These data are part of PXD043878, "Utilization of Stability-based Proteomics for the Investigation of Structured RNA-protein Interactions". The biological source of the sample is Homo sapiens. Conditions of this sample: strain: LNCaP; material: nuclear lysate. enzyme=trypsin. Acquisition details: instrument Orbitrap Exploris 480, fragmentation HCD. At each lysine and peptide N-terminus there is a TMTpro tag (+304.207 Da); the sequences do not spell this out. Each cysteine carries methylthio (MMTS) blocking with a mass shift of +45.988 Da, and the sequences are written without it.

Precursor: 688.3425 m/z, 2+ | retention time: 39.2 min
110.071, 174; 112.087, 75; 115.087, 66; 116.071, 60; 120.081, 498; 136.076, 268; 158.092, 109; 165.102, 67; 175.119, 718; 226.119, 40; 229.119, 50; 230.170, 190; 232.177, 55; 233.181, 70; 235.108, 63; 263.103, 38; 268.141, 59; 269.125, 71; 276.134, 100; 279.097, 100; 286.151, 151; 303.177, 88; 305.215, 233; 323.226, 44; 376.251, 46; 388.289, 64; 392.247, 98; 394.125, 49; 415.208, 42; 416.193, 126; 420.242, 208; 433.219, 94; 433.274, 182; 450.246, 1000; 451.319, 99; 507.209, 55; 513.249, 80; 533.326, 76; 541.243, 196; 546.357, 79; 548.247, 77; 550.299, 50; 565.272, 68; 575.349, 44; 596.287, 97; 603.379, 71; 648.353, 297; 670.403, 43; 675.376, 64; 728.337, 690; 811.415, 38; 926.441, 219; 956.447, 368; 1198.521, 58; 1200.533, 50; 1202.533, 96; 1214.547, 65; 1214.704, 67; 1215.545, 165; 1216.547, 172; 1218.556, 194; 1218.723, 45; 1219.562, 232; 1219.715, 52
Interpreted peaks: y1 +R (175.119), y2 +Q (303.177), y3 +F (450.246), y4 +D (565.272), y5 +Y (728.337), y7 +LD (956.447), b1 +D (420.242), b2 +L (533.326), b3 +D (648.353), b4 +Y (811.415), b5 +D (926.441), y1-17 (158.092), y2-17 (286.151), y3-17 (433.219), y4-17 (548.247), a1 (392.247), LD internal (229.119), DF-28 internal (235.108), DF internal (263.103), FQ internal (276.134), DY internal (279.097), DYD internal (394.125), LDYD internal (507.209), immonium R-17 (112.087), immonium F (120.081), immonium Y (136.076), cleaved tag (305.215)
Proposed peptide: DLDYDFQR
Conf.: high
Could also be: -
Mods: only the fixed ones
Elemental formula: C55[13C]7H91N13[15N]2O20
Matched intensity: 63%
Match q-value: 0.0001